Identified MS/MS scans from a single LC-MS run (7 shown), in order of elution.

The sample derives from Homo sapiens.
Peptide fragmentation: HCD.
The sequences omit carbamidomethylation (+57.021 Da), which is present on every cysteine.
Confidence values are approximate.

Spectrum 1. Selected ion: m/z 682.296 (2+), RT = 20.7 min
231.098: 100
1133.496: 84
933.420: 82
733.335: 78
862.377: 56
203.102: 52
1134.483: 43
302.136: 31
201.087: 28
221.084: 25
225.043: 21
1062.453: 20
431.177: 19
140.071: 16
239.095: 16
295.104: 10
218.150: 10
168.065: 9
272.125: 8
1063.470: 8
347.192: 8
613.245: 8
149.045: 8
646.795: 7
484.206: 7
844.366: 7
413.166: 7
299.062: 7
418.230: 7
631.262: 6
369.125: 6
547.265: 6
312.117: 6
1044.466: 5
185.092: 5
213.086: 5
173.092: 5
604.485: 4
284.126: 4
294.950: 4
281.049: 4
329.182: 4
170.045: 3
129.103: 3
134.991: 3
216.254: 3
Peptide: TEAEAEGEEAEAK
Chance of being right: 99%
Ions assigned: [(231.098, "b2"), (1133.496, "y11"), (933.420, "y9"), (733.335, "y7"), (862.377, "y8"), (203.102, "a2"), (302.136, "b3"), (201.087, "int EA"), (1062.453, "y10"), (431.177, "b4"), (218.150, "y2"), (272.125, "int AEA"), (347.192, "y3"), (613.245, "b6-H2O"), (484.206, "b5-H2O"), (844.366, "y8-H2O"), (413.166, "b4-H2O"), (418.230, "y4"), (631.262, "b6"), (547.265, "y5"), (213.086, "b2-H2O"), (173.092, "int EA-CO"), (284.126, "b3-H2O"), (329.182, "y3-H2O"), (129.103, "y1-H2O")]

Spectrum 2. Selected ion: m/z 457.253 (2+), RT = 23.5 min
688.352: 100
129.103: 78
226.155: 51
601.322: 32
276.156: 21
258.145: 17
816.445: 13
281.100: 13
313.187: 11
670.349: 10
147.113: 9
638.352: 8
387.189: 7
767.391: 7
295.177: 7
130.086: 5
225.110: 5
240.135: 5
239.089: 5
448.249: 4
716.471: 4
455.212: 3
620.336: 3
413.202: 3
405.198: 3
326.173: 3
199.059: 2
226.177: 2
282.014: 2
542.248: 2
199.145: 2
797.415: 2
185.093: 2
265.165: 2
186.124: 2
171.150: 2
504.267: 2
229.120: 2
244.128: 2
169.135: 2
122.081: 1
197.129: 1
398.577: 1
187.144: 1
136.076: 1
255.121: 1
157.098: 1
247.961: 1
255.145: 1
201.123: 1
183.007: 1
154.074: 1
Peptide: PKSPVEEK
Chance of being right: 99%
Ions assigned: [(688.352, "y6"), (129.103, "y1-H2O"), (226.155, "b2"), (601.322, "y5"), (276.156, "y2"), (258.145, "y2-H2O"), (816.445, "y7"), (313.187, "b3"), (147.113, "y1"), (638.352, "b6"), (387.189, "y3-H2O"), (767.391, "b7"), (295.177, "b3-H2O"), (130.086, "y1-NH3"), (448.249, "p-H2O++"), (455.212, "int PVEE"), (620.336, "b6-H2O"), (413.202, "int SPVE"), (405.198, "y3"), (326.173, "int PVE"), (185.093, "int SP"), (504.267, "y4"), (229.120, "int VE"), (169.135, "int PV-CO"), (197.129, "int PV"), (157.098, "int SP-CO"), (201.123, "int VE-CO")]

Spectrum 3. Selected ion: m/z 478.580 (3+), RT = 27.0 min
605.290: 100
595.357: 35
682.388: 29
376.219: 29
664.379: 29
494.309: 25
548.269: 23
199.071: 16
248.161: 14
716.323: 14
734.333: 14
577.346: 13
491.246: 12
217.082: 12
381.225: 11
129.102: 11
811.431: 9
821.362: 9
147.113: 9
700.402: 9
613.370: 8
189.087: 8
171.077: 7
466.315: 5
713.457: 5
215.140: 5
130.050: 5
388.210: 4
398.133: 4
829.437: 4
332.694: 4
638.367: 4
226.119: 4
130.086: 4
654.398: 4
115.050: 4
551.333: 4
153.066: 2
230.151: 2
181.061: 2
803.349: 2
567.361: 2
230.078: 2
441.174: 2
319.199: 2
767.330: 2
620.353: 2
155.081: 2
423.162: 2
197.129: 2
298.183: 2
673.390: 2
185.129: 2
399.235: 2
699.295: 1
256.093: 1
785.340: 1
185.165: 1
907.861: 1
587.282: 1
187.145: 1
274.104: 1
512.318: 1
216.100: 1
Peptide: (ac)-VEKITSEGGDGATK
Chance of being right: 90%
Ions assigned: [(605.290, "y7"), (376.219, "y4"), (548.269, "y6"), (199.071, "int SE-H2O"), (248.161, "y2"), (716.323, "y8-H2O"), (734.333, "y8"), (491.246, "y5"), (217.082, "int SE"), (129.102, "y1-H2O"), (821.362, "y9"), (147.113, "y1"), (189.087, "int TS"), (171.077, "int TS-H2O"), (215.140, "int IT"), (829.437, "b7"), (130.086, "y1-NH3"), (115.050, "int GG"), (230.151, "y2-H2O"), (803.349, "y9-H2O"), (230.078, "int GGD"), (319.199, "y3"), (197.129, "int IT-H2O"), (256.093, "int SEG-H2O"), (587.282, "y7-H2O"), (187.145, "int IT-CO"), (274.104, "int SEG")]

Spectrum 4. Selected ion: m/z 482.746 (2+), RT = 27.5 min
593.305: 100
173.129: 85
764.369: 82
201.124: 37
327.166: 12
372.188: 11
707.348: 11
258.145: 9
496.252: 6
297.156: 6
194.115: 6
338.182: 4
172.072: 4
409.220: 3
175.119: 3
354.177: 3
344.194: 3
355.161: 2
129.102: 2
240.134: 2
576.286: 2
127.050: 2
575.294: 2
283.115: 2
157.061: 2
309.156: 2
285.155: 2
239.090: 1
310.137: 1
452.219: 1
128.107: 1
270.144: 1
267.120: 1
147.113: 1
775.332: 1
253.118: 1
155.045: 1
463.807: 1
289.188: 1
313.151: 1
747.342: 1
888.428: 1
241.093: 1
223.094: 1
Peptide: SLGNPSAYR
Chance of being right: 99%
Ions assigned: [(593.305, "y5"), (173.129, "a2"), (764.369, "y7"), (201.124, "b2"), (372.188, "b4"), (707.348, "y6"), (258.145, "b3"), (496.252, "y4"), (297.156, "y5++"), (338.182, "y2"), (172.072, "int GN"), (409.220, "y3"), (175.119, "y1"), (354.177, "y6++"), (344.194, "a4"), (355.161, "b4-NH3"), (240.134, "b3-H2O"), (575.294, "y5-H2O"), (285.155, "int LGN"), (452.219, "b5-NH3"), (747.342, "y7-NH3")]

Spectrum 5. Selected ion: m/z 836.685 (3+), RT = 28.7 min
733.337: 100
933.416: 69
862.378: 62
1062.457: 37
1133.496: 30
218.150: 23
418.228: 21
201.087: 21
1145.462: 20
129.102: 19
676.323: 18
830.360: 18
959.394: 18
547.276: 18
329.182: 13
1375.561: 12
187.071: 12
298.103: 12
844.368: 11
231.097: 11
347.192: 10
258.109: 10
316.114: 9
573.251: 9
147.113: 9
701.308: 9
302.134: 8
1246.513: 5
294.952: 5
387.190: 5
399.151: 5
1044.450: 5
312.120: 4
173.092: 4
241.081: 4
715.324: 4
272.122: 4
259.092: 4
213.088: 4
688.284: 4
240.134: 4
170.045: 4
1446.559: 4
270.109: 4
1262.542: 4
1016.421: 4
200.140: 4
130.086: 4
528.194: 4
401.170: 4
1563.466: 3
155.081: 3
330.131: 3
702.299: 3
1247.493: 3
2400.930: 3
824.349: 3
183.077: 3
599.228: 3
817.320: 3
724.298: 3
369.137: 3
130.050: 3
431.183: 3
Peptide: KEEGEQEEGETEAEAEGEEAEAK
Chance of being right: 99%
Ions assigned: [(733.337, "y7"), (933.416, "y9"), (862.378, "y8"), (1062.457, "y10"), (1133.496, "y11"), (218.150, "y2"), (418.228, "y4"), (201.087, "int EA"), (1145.462, "b10"), (129.102, "y1-H2O"), (676.323, "y6"), (830.360, "b7"), (959.394, "b8"), (547.276, "y5"), (329.182, "y3-H2O"), (1375.561, "b12"), (187.071, "int EG"), (298.103, "int EEG-H2O"), (844.368, "y8-H2O"), (231.097, "int ET"), (347.192, "y3"), (258.109, "int EQ"), (316.114, "int EEG"), (573.251, "b5"), (147.113, "y1"), (701.308, "b6"), (302.134, "int TEA"), (1246.513, "b11"), (387.190, "b3"), (1044.450, "y10-H2O"), (312.120, "int EAE-H2O"), (173.092, "int EA-CO"), (241.081, "int EE-H2O"), (715.324, "y7-H2O"), (259.092, "int EE"), (213.088, "int ET-H2O"), (688.284, "b12++"), (240.134, "b2-H2O"), (1262.542, "y12"), (1016.421, "b9"), (200.140, "y2-H2O"), (130.086, "y1-NH3"), (401.170, "int EAEA"), (330.131, "int EAE"), (183.077, "int EA-H2O")]

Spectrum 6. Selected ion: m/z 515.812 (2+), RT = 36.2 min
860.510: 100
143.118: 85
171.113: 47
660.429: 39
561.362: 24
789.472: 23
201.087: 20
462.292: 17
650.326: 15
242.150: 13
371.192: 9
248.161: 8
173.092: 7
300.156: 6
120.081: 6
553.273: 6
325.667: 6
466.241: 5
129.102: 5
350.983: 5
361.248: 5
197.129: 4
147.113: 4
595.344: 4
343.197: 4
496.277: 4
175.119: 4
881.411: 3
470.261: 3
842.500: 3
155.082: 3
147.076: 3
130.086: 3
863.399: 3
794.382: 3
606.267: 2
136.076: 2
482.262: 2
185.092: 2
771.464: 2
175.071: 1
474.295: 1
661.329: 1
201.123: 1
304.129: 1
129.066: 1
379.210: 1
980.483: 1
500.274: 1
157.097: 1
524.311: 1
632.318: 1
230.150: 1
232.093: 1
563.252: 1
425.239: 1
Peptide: AVAEVVTITK
Chance of being right: 99%
Ions assigned: [(860.510, "y8"), (143.118, "a2"), (171.113, "b2"), (660.429, "y6"), (561.362, "y5"), (789.472, "y7"), (201.087, "int AE"), (462.292, "y4"), (242.150, "b3"), (371.192, "b4"), (248.161, "y2"), (173.092, "int AE-CO"), (300.156, "int VAE"), (129.102, "y1-H2O"), (361.248, "y3"), (147.113, "y1"), (343.197, "a4"), (470.261, "b5"), (842.500, "y8-H2O"), (130.086, "y1-NH3"), (771.464, "y7-H2O"), (201.123, "int VT"), (230.150, "y2-H2O")]

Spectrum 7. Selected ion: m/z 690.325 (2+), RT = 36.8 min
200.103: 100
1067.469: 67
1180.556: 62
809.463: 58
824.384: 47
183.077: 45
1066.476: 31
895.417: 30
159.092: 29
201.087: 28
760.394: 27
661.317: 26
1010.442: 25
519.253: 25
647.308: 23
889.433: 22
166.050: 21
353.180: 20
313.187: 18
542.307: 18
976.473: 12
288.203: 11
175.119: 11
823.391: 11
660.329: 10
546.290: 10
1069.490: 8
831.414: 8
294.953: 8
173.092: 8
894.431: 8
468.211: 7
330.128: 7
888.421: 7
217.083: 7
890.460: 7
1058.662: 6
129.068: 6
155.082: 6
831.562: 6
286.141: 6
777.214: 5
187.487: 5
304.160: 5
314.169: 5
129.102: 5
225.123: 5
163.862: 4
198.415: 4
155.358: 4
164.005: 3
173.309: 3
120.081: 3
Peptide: AQLGDAYDQ(deam)EIR
Chance of being right: 99%
Ions assigned: [(200.103, "b2"), (1067.469, "y9"), (1180.556, "y10"), (824.384, "y6"), (183.077, "b2-NH3"), (895.417, "y7"), (661.317, "y5"), (1010.442, "y8"), (353.180, "b4-NH3"), (313.187, "b3"), (288.203, "y2"), (175.119, "y1"), (546.290, "y4"), (468.211, "b5-NH3"), (286.141, "int LGD")]
Probable co-eluting peptide: SEWSELQSQER (2+, m/z 689.81): b2 217.083, y2 304.160, y4 519.253, y5 647.308, y6 760.394, y8 976.473